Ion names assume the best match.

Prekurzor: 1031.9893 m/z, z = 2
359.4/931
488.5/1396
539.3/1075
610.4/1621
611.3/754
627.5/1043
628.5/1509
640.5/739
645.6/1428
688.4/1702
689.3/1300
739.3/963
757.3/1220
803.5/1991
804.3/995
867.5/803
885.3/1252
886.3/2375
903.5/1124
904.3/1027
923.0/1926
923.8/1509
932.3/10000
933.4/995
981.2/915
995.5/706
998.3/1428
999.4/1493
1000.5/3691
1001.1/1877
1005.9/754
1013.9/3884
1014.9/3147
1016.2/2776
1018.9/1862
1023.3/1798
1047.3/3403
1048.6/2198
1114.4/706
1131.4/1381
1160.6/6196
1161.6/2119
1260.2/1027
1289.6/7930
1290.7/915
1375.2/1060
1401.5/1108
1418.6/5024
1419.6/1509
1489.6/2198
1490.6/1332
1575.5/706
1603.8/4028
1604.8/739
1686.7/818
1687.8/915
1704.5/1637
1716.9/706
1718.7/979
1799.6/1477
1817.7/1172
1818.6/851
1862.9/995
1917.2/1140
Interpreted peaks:
359.4 → y3
488.5 → y4
688.4 → y6
757.3 → b8-NH3
803.5 → y7
885.3 → b9-H2O
886.3 → b9-NH3
903.5 → y16 2+ or b9
923.0 → y17-H2O 2+
932.3 → y8
933.4 → y8 isotope
998.3 → b10-H2O
999.4 → b10-NH3
1016.2 → b10
1047.3 → y9
1114.4 → b11-NH3
1131.4 → b11
1160.6 → y10
1161.6 → y10 isotope
1260.2 → b12
1289.6 → y11
1290.7 → y11 isotope
1418.6 → y12
1419.6 → y12 isotope
1489.6 → y13
1490.6 → y13 isotope
1575.5 → b15
1603.8 → y14
1604.8 → y14 isotope
1686.7 → b16-H2O
1687.8 → b16-H2O isotope
1704.5 → b16
1718.7 → y15
1799.6 → b17-H2O
1817.7 → b17
1818.6 → b17 isotope
1862.9 → y17
Candidates: {"SIGSDNAEELDEDSLEIVK": "high"}
Mods: none
Theoretical neutral mass: 2061.9590 Da
Mass error: +2.5 ppm
Matched intensity: 67%
Bonds covered: 14 of 18

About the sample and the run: Species in the dataset: Bathymodiolus thermophilus and Bathymodiolus azoricus. The protein sample was treated with trypsin for digestion. Fragment masses are of low resolution, good to about 0.5 m/z.